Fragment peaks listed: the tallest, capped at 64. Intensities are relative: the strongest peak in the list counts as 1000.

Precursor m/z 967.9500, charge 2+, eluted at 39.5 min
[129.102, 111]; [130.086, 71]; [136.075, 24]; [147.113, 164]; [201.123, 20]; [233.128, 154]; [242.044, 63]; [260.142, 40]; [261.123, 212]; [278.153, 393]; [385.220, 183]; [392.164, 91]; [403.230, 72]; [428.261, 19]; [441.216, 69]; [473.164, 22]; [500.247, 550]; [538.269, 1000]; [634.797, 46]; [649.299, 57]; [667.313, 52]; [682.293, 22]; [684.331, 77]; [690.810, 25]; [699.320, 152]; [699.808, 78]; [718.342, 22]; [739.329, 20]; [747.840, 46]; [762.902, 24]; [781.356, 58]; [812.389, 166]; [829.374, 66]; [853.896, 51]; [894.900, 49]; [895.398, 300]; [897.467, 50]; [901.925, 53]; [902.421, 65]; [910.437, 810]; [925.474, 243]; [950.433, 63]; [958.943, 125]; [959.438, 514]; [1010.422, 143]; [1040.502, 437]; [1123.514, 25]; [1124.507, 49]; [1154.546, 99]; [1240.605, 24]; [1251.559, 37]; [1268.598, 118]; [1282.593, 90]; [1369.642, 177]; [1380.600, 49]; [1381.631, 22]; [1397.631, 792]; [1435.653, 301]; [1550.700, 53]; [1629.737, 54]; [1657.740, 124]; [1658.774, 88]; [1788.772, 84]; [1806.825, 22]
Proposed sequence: DLRDPSQIDNNEPYMK
Reliability: confident
Modifications: none
Molecular formula: C81H127N23O30S
Monoisotopic mass: 1933.8840 Da
Precursor mass error: +0.8 ppm
Matched intensity: 91%
Cleavages seen: 14 of 15
Protein match: Eukaryotic translation initiation factor 3 subunit I (EIF3I, Q13347)
Residues: 126-141
Taxon: Homo sapiens
Precursor neutral mass: 1933.885 Da
Peak labels:
[129.102, 111] [y_1-H2O]; [130.086, 71] [y_1-NH3]; [136.075, 24] [imm Y]; [147.113, 164] [y_1]; [201.123, 20] [a_2]; [233.128, 154] [PY-CO internal]; [242.044, 63] [unknown]; [260.142, 40] [y_2-H2O]; [261.123, 212] [PY internal]; [278.153, 393] [y_2]; [385.220, 183] [b_3]; [392.164, 91] [PYM internal]; [403.230, 72] [unknown]; [428.261, 19] [unknown]; [441.216, 69] [y_3]; [473.164, 22] [DNNE internal]; [500.247, 550] [b_4]; [538.269, 1000] [y_4]; [634.797, 46] [b_11(2+)]; [649.299, 57] [y_5-H2O]; [667.313, 52] [y_5]; [682.293, 22] [unknown]; [684.331, 77] [b_6]; [690.810, 25] [b_12-NH3(2+)]; [699.320, 152] [b_12(2+)]; [699.808, 78] [unknown]; [718.342, 22] [unknown]; [739.329, 20] [b_13-NH3(2+)]; [747.840, 46] [b_13(2+)]; [762.902, 24] [unknown]; [781.356, 58] [y_6]; [812.389, 166] [b_7]; [829.374, 66] [b_14(2+)]; [853.896, 51] [y_14(2+)]; [894.900, 49] [b_15(2+)]; [895.398, 300] [y_7]; [897.467, 50] [unknown]; [901.925, 53] [y_15-NH3(2+)]; [902.421, 65] [y_15-NH3(2+)+i]; [910.437, 810] [y_15(2+)]; [925.474, 243] [b_8]; [950.433, 63] [unknown]; [958.943, 125] [p-H2O(2+)]; [959.438, 514] [p-NH3(2+)]; [1010.422, 143] [y_8]; [1040.502, 437] [b_9]; [1123.514, 25] [y_9]; [1124.507, 49] [unknown]; [1154.546, 99] [b_10]; [1240.605, 24] [unknown]; [1251.559, 37] [y_10]; [1268.598, 118] [b_11]; [1282.593, 90] [unknown]; [1369.642, 177] [a_12]; [1380.600, 49] [b_12-NH3]; [1381.631, 22] [unknown]; [1397.631, 792] [b_12]; [1435.653, 301] [y_12]; [1550.700, 53] [unknown]; [1629.737, 54] [unknown]; [1657.740, 124] [b_14]; [1658.774, 88] [unknown]; [1788.772, 84] [b_15]; [1806.825, 22] [unknown]

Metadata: Sample source (organism): Homo sapiens. Fragmentation was carried out by HCD.